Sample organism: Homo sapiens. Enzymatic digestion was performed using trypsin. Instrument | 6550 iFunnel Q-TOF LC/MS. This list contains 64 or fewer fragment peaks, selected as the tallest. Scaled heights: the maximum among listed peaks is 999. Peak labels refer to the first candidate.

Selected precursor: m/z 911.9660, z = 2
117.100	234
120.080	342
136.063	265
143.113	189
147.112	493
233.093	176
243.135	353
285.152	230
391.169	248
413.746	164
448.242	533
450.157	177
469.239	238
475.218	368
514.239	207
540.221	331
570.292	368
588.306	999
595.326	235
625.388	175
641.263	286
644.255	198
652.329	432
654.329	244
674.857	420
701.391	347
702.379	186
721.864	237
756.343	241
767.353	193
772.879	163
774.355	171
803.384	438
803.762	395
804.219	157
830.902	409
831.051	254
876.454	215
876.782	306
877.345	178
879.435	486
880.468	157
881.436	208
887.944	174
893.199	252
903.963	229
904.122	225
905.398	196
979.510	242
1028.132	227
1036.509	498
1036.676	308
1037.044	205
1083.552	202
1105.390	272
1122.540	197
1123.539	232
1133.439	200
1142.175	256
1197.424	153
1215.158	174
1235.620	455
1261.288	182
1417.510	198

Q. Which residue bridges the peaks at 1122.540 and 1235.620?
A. The spacing comes out at 113.080. That corresponds to leucine or isoleucine (L/I), residue mass 113.084.

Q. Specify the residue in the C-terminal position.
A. Lysine [K].

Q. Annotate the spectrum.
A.
y1 +K 147.112
y4 +EAT 448.242
y6 +GF 652.329
y7 +D 767.353
y10 +NQL 1122.540
y11 +L 1235.620
y12++ +L 674.857
b2 +TM 233.093
b4 +LE 475.218
b5 +L 588.306
b6 +L 701.391
b5-H2O 570.292
imm. F 120.080
y10 isotope 1123.539

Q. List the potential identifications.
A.
- TMLELLNQLDGFEATK, 99%

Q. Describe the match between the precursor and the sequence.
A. The m/z should be 911.9664 in theory, so the error is -0.4 ppm.

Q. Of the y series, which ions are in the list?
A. y1, y4, y6, y7, y10, y11 and y12.

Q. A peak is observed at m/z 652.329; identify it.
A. m/z 652.329 is assigned as y6, that is, the last 6 residues (GFEATK), charge 1+.

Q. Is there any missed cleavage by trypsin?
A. No, none.